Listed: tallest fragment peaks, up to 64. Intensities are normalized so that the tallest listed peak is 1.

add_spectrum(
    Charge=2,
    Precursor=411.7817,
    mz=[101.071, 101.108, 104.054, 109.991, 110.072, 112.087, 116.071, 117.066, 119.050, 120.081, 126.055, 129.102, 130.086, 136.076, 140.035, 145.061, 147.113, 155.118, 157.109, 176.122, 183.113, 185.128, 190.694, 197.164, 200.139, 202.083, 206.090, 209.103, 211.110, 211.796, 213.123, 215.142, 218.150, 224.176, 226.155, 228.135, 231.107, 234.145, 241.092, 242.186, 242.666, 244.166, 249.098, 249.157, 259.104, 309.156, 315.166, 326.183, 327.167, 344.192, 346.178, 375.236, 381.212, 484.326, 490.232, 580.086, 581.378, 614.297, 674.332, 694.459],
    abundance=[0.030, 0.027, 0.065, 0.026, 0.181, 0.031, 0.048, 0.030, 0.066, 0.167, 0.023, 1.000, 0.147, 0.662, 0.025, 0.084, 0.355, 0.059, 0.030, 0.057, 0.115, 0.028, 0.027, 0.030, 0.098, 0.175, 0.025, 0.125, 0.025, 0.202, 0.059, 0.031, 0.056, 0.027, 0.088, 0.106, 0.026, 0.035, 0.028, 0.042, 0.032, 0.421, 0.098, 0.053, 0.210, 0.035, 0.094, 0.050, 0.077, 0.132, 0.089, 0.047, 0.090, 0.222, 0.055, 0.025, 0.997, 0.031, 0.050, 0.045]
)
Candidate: KIPPVIR
P(correct): 75%
Neutral mass: 821.549 Da
Peak labels: 101.11 [a1], 112.09 [R-NH3 immonium], 157.11 [y1-H2O], 224.18 [b2-H2O], 242.19 [b2], 242.67 [y4 2+], 484.33 [y4], 581.38 [y5], 694.46 [y6]

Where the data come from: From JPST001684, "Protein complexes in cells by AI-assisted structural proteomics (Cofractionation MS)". The sample was obtained from Bacillus subtilis subsp. subtilis str. 168. Sample conditions: strain: 168. Protein digestion was performed with trypsin. MS used: Q Exactive.